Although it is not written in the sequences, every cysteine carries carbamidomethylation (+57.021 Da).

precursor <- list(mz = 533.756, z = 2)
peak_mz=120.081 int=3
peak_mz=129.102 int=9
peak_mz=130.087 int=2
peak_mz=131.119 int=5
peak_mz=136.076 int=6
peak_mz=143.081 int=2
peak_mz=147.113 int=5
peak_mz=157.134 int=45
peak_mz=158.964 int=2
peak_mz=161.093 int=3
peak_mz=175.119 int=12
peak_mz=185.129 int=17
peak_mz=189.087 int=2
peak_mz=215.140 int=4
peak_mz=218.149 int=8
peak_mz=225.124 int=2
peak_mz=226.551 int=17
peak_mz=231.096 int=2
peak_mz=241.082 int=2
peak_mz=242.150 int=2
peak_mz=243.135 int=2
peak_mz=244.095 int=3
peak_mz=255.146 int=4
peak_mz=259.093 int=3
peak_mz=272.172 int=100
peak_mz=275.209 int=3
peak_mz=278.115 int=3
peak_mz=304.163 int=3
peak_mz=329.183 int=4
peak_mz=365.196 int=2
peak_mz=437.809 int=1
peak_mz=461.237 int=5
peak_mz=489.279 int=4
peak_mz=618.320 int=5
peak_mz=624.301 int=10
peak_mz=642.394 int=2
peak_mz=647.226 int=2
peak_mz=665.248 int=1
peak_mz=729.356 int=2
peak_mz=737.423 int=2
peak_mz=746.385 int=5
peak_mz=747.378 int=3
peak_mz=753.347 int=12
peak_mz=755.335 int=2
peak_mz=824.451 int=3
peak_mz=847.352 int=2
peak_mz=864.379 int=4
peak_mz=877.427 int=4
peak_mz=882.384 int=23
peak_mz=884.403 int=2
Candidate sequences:
1. ALEEYNEAK (99%)
Monoisotopic mass: 1065.4979 Da | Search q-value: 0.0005 | From protein: 5-methyltetrahydropteroyltriglutamate--homocysteine S-methyltransferase (FOMPIDRAFT_1022298, S8EFF6) | Measured neutral mass: 1065.497 Da
Peak assignments: 147.113: y1 +K; 218.149: y2 +A; 461.237: y4 +NE; 624.301: y5 +Y; 753.347: y6 +E; 882.384: y7 +E; 185.129: b2 +AL; 129.102: y1-H2O; 130.087: y1-NH3; 329.183: y3-H2O; 864.379: y7-H2O; 157.134: a2; 136.076: imm. Y

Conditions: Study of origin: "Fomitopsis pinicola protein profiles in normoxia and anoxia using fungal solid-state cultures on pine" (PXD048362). In terms of species, the sample is from Fomitopsis pinicola. Proteins run briefly into SDS-PAGE, excised as a single band, trypsin digested; peptides analysed by LC-MS/MS on an Orbitrap (Q-Exactive HF / Exploris 480). Cleaved with trypsin. Spectra were acquired on Orbitrap Exploris 480.